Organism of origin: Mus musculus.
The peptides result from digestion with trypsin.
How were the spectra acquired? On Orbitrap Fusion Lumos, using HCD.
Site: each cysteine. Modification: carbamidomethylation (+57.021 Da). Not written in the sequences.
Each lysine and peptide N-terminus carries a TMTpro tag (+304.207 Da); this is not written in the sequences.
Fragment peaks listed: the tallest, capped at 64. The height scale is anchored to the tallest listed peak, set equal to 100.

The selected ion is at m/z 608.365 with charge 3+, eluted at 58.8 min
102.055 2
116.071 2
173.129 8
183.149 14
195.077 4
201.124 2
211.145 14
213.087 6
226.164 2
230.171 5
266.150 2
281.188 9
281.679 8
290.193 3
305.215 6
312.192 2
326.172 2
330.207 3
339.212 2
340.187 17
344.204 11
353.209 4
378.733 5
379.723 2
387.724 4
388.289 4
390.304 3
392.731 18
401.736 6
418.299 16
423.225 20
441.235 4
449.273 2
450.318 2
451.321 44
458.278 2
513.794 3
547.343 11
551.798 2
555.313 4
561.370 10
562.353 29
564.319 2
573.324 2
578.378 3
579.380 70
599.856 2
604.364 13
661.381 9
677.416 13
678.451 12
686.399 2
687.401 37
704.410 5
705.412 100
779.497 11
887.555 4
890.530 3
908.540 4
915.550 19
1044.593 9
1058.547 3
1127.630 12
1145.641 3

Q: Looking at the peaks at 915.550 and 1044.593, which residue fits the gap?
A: A gap of 129.043 fits glutamate (E), residue mass 129.043.

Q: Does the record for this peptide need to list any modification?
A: Nope.

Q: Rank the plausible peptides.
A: IEGTPLETVQK
Posterior probability: 0.99

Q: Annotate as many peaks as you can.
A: 705.41: b4; 579.38: y2; 451.32: y1; 687.40: b4-18; 562.35: y2-17; 915.55: b6; 340.19: internal-PLE; 418.30: b1; 211.15: internal-PL; 183.15: internal-PL-28; 604.36: b3; 677.42: a4; 678.45: y3; 1127.63: b8-18; 547.34: b2; 779.50: y4; 561.37: y2-18; 1044.59: b7; 281.68: y2-17^2; 173.13: internal-TV-28; 305.22: whole tag; 908.54: y5; 887.56: a6; 441.24: internal-TPLE; 290.19: y2^2; 390.30: a1; 1145.64: b8; 890.53: y5-18; 102.06: imm. E; 201.12: internal-TV; 226.16: y1^2; 312.19: internal-TPL

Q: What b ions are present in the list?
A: b1, b2, b3, b4, b6, b7 and b8.

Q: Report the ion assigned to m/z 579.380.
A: m/z 579.380 represents y2, namely the last 2 residues (QK), charge 1+.